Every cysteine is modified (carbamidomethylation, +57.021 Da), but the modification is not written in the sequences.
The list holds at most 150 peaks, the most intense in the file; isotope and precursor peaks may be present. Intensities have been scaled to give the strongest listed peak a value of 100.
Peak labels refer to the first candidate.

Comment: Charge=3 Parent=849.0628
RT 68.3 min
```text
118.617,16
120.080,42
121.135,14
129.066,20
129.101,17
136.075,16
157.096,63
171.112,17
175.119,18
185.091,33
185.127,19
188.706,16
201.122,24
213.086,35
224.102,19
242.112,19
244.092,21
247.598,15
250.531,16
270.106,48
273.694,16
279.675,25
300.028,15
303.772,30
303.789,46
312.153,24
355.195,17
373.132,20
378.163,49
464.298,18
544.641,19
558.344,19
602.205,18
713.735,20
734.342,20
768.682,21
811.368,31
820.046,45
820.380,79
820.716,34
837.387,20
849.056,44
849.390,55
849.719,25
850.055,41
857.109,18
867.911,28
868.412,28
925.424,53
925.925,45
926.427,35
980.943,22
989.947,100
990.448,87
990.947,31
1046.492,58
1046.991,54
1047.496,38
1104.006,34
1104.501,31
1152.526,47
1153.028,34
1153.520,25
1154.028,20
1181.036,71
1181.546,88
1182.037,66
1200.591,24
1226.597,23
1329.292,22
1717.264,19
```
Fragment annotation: 175.119 y1 +R, 558.344 y5, 279.675 y5^2, 811.368 y14^2, 867.911 y15^2 +L, 925.424 y16^2 +D, 989.947 y17^2 +E, 1046.492 y18^2 +I, 1104.006 y19^2 +D, 1152.526 y20^2 +P, 1181.036 y21^2 +G, 820.046 y22^3 +P, 185.091 b2 +SP, 242.112 b3 +G, 980.943 y17-H2O^2, 224.102 b3-H2O, 157.096 a2, 849.056 precursor^3, 129.066 internal AG, 213.086 internal PD, 244.092 internal DAG, 270.106 internal GPD, 373.132 internal EDAG, 820.380 y22^3 M+1, 820.716 y22^3 M+2, 849.390 precursor^3 M+1, 849.719 precursor^3 M+2, 850.055 precursor^3 M+3, 868.412 y15^2 M+1, 925.925 y16^2 M+1, 926.427 y16^2 M+2, 990.448 y17^2 M+1, 990.947 y17^2 M+2, 1046.991 y18^2 M+1, 1047.496 y18^2 M+2, 1104.501 y19^2 M+1, 1153.028 y20^2 M+1, 1153.520 y20^2 M+2, 1154.028 y20^2 M+3, 1181.546 y21^2 M+1
Candidates: {"SPGPDIEDLTESMIEEEDAGVRR": "90%"}
Modified residues: none
Formula: C104H169N29O43S
Calculated monoisotopic mass: 2544.1650 Da
Error: +0.6 ppm
Explained intensity: 69%
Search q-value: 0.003
Neutral mass: 2544.167 Da

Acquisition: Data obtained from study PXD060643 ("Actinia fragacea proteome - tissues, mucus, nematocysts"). Origin (species): Actinia fragacea. The sample: extract: SDT buffer protein extract, trypsin digest. Protease: trypsin. Acquisition details: instrument Q Exactive HF, fragmentation HCD.